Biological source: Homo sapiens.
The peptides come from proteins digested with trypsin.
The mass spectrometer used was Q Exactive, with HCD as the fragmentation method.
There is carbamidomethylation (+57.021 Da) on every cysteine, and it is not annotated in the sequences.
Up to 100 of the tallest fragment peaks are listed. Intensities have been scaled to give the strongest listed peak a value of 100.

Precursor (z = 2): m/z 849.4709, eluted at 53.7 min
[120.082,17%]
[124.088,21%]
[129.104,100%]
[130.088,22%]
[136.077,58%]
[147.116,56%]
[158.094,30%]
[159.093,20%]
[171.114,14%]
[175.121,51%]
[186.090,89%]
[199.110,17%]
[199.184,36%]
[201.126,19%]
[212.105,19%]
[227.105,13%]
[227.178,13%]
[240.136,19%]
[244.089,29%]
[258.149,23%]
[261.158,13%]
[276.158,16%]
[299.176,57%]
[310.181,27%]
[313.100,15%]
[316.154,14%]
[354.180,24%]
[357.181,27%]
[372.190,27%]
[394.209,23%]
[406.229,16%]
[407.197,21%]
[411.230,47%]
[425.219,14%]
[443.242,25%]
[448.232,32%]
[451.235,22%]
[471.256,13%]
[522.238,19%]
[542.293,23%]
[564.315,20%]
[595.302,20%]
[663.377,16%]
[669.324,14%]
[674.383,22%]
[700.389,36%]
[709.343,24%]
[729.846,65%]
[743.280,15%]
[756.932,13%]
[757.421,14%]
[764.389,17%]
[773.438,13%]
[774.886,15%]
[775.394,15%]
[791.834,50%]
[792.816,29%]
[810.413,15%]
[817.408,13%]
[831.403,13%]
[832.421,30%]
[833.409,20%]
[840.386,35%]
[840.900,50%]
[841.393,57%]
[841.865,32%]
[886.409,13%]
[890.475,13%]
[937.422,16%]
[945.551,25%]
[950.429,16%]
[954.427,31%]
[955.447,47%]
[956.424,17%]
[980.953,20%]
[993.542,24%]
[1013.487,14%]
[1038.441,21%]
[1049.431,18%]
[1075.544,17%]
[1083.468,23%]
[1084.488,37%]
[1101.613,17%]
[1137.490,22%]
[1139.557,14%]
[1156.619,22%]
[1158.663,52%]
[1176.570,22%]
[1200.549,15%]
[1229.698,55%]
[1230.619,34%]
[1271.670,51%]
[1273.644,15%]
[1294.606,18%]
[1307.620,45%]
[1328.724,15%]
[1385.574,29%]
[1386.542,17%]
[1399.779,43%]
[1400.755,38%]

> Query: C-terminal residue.
Lysine [K].

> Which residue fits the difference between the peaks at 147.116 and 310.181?
The match is tyrosine (Y): gap 163.065, residue mass 163.063.

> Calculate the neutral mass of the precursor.
By the relation M = (m/z − 1.00728) × 2, M is 1696.927 Da.

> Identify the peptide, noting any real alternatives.
NAIKDYELQLVTYK
Probability correct: 99%

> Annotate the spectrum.
- 129.104: y1-H2O
- 130.088: y1-NH3
- 136.077: imm(Y)
- 147.116: y1
- 158.094: a2
- 186.090: b2
- 299.176: b3
- 310.181: y2
- 394.209: y3-NH3
- 407.197: KDY internal
- 411.230: y3
- 542.293: b5
- 700.389: y11++
- 756.932: y12++
- 1075.544: b9
- 1156.619: y9
- 1271.670: y10
- 1399.779: y11

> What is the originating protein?
Plectin (PLEC, Q15149), residues 1414 to 1427.

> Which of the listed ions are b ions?
b2, b3, b5 and b9.

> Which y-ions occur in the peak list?
y1, y2, y3, y9, y10, y11 and y12.

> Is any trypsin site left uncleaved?
Number missed: 1, directly after K4.